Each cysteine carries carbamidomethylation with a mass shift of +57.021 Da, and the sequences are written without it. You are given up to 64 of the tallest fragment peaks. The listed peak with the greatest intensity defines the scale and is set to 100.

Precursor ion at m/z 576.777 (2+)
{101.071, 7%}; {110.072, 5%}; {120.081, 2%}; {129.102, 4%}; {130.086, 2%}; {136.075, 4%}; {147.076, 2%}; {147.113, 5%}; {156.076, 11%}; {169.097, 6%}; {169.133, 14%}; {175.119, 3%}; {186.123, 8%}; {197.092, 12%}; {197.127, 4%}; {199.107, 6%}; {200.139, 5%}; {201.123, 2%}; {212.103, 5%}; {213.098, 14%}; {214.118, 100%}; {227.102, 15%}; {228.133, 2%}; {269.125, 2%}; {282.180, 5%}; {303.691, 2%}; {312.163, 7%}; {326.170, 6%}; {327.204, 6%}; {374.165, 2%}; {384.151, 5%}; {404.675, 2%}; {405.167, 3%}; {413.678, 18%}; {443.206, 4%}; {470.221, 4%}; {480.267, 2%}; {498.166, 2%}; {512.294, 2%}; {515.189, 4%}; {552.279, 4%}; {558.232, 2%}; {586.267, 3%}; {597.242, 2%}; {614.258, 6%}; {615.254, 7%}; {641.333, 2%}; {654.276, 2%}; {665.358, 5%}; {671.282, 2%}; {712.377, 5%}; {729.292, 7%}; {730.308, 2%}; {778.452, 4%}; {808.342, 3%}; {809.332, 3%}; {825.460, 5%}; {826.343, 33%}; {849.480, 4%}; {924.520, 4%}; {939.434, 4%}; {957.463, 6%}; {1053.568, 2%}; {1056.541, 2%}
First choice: VNLPNGDMVGH
Confidence: 50%
Competing matches: VNIPNGDMVGH, 50%
The I/L forms fit the peaks equally well.
Fragment matches under the best match: 156.076 y1+ +H; 213.098 y2+ +G; 312.163 y3+ +V; 443.206 y4+ +M; 558.232 y5+ +D; 615.254 y6+ +G; 729.292 y7+ +N; 826.343 y8+ +P; 413.678 y8++; 939.434 y9+ +L; 470.221 y9++; 214.118 b2+ +VN; 327.204 b3+ +L; 597.242 y6-H2O+; 808.342 y8-H2O+; 404.675 y8-H2O++; 405.167 y8-NH3++; 197.092 b2-NH3+; 186.123 a2+; 200.139 NL-CO internal; 212.103 PN internal; 228.133 NL internal; 269.125 PNG internal; 384.151 PNGD internal; 515.189 PNGDM internal; 614.258 PNGDMV internal; 110.072 H immonium

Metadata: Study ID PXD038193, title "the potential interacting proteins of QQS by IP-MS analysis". Sampled organism(s): Arabidopsis thaliana. Anthers at flower stages 12-15 were collected; proteins were immunoprecipitated via the FLAG or GFP tag and analysed by LC-MS/MS on an LTQ instrument. Conditions of this sample: material: anthers; time: flower stage 12-15; genotype: wild type; extract: anti-FLAG immunoprecipitation. Enzyme used for proteolysis: trypsin. MS instrument: LTQ | fragmentation: HCD.